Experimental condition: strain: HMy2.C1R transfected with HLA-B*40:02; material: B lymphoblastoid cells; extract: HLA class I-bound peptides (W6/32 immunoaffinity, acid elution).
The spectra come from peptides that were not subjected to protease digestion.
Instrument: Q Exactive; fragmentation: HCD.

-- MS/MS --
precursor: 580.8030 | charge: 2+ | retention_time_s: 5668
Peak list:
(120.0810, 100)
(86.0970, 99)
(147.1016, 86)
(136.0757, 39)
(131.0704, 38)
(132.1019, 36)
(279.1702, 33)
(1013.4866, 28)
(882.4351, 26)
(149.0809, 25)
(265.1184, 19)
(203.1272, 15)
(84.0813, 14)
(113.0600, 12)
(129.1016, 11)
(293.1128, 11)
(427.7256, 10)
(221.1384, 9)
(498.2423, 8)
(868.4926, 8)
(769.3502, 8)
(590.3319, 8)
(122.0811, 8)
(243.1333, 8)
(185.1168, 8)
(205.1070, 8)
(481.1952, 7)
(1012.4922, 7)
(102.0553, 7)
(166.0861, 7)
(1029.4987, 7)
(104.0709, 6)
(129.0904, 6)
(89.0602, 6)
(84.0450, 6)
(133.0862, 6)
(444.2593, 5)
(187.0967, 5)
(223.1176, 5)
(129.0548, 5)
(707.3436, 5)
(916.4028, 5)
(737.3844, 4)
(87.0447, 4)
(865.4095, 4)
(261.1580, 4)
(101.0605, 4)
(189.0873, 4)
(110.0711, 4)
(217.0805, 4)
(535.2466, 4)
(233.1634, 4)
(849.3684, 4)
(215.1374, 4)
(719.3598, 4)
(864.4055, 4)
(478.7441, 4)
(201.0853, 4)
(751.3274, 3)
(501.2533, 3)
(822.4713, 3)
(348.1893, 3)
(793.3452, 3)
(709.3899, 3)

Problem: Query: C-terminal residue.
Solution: Leucine or isoleucine, L/I.

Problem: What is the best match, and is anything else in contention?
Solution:
1. YENKSFLFL, secure

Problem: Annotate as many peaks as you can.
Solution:
120.0810 → immonium F
86.0970 → immonium L/I
136.0757 → immonium Y
132.1019 → y1
279.1702 → y2
882.4351 → b7
265.1184 → a2
84.0813 → immonium K-17
293.1128 → b2
868.4926 → y7
769.3502 → b6
102.0553 → immonium E
1029.4987 → b8
84.0450 → immonium E-18
865.4095 → b7-17
261.1580 → y2-18
535.2466 → b4
348.1893 → internal SFL

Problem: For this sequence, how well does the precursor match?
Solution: The calculated m/z equals 580.8030; accordingly, the error equals +0.1 ppm.